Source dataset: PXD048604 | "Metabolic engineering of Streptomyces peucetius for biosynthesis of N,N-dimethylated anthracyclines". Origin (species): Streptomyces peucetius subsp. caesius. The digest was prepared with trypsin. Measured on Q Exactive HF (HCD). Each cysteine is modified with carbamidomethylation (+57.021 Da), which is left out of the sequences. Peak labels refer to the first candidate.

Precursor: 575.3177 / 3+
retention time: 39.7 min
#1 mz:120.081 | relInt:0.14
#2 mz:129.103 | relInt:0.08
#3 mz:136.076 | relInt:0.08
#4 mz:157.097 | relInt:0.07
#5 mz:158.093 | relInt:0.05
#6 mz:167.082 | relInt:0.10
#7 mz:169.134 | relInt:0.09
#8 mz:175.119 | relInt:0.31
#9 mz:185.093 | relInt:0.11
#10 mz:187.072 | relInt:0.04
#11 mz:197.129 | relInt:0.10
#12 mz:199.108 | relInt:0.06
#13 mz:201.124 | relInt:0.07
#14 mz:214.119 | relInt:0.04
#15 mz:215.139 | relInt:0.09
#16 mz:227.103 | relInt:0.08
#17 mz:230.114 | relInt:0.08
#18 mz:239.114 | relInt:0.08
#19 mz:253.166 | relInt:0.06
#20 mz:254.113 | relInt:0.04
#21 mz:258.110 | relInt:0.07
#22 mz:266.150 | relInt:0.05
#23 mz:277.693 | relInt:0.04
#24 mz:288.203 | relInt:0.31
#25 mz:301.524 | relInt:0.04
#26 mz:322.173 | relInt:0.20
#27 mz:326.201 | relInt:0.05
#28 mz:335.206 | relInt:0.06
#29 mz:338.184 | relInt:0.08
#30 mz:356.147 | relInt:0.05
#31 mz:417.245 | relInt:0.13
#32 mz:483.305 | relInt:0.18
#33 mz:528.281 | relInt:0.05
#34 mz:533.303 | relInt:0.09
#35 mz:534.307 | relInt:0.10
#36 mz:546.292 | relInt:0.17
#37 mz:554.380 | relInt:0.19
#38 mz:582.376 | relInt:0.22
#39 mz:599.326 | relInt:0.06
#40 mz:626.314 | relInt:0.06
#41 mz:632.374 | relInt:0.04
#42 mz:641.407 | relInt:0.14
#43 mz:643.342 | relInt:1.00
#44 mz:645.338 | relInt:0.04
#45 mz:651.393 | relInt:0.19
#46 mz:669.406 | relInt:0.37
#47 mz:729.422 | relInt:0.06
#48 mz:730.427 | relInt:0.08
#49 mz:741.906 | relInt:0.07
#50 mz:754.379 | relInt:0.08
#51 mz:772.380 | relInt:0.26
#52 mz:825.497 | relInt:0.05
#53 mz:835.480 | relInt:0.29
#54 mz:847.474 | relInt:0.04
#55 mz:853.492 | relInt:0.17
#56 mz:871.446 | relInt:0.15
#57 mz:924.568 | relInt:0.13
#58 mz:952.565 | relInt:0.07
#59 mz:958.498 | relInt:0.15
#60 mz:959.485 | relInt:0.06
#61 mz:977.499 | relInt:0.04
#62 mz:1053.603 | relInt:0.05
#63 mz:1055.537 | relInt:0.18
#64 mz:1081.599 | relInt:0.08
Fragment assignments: y_1+ = 175.119, y_2+ = 288.203, y_3+ = 417.245, y_4+ = 546.292, y_5+ = 643.342, y_5++ = 322.173, y_6+ = 772.380, y_7+ = 871.446, y_8+ = 958.498, y_9+ = 1055.537, y_9++ = 528.281, b_4+ = 483.305, b_5+ = 582.376, b_6+ = 669.406, b_6++ = 335.206, b_8+ = 853.492, b_9+ = 952.565, b_10+ = 1081.599, y_1-NH3+ = 158.093, y_5-NH3+ = 626.314, y_6-H2O+ = 754.379, b_2-NH3+ = 253.166, b_6-H2O+ = 651.393, b_6-H2O++ = 326.201, b_8-H2O+ = 835.480, b_12-H2O++ = 645.338, a_5+ = 554.380, a_6+ = 641.407, a_8+ = 825.497, a_9+ = 924.568, a_10+ = 1053.603, internal-SP-CO = 157.097, internal-SP-H2O = 167.082, internal-SP = 185.093, internal-EP-CO = 199.108, internal-VN = 214.119, internal-EP = 227.103, internal-EPE = 356.147
Sequence: LRVNVSPSVEPEELR
Match confidence: 99%
Modifications: none
Elemental formula: C74H126N22O25
Theoretical neutral mass: 1722.9264 Da
Share of listed intensity explained: 77%
Bonds covered: 11 of 14
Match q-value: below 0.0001
Observed mass: 1722.931 Da